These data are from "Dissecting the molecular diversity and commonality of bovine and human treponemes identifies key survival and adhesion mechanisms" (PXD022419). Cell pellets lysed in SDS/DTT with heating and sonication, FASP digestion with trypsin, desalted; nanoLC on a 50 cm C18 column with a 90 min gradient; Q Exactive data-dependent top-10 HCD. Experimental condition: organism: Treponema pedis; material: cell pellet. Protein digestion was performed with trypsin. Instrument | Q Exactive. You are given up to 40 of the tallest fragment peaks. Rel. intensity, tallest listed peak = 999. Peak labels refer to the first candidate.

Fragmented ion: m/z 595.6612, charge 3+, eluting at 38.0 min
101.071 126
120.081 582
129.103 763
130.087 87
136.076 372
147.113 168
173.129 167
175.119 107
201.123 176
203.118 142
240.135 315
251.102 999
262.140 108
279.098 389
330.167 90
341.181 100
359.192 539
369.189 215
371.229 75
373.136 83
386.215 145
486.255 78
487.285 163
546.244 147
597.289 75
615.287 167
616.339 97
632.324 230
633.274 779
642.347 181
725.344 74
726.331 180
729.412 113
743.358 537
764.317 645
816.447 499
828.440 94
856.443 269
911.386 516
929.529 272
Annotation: 147.11 = y1+ +K, 262.14 = y2+ +D, 359.19 = y3+ +P, 487.29 = y4+ +K, 729.41 = y6+ +LE, 816.45 = y7+ +S, 929.53 = y8+ +L, 371.23 = b3+ +KLE, 486.26 = b4+ +D, 743.36 = b6+ +EQ, 856.44 = b7+ +I, 129.10 = y1-H2O+, 130.09 = y1-NH3+, 341.18 = y3-H2O+, 597.29 = b5-H2O+, 725.34 = b6-H2O+, 726.33 = b6-NH3+, 330.17 = internal SLE, 373.14 = internal DEQ, 101.07 = Q immonium
Assignment: KLEDEQILSLEKPDK
Estimated confidence: firm
PTMs: none
Molecular formula: C78H133N19O28
Calculated monoisotopic mass: 1783.9567 Da
Backbone bonds with an ion: 10 of 14
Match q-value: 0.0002